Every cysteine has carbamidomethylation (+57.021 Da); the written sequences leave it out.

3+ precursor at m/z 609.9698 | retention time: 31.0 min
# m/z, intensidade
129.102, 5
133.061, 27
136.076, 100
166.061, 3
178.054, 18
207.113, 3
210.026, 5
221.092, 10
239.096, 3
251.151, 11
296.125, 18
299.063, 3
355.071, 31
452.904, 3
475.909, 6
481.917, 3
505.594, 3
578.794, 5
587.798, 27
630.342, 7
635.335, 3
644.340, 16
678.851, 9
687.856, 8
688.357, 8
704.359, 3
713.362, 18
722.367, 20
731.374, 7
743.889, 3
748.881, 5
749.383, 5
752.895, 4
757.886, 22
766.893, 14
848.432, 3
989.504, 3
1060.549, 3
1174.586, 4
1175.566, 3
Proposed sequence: IHTKTTSGYAGGLSSAYGG
Confidence in the match: 99%
Monoisotopic mass: 1826.8799 Da | Matched intensity: 70% | Bond coverage: 9 of 18 | Residues whose order the peaks leave open: I1-H2, T3-Y9
Fragment matches: [(133.06, "y2"), (296.13, "y3"), (251.15, "b2"), (989.50, "b9"), (1060.55, "b10"), (1174.59, "b12"), (587.80, "b12 2+"), (644.34, "b13 2+"), (687.86, "b14 2+"), (731.37, "b15 2+"), (766.89, "b16 2+"), (848.43, "b17 2+"), (578.79, "b12-H2O 2+"), (635.34, "b13-H2O 2+"), (678.85, "b14-H2O 2+"), (722.37, "b15-H2O 2+"), (757.89, "b16-H2O 2+"), (221.09, "int GY"), (136.08, "Imm-Y"), (688.36, "b14 2+ isotope")]

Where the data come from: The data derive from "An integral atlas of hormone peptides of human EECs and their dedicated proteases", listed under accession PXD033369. The sample was prepared from Homo sapiens. Conditions of this sample: genotype: wild type. Undigested sample; no protease applied. The instrument used was Orbitrap Exploris 480.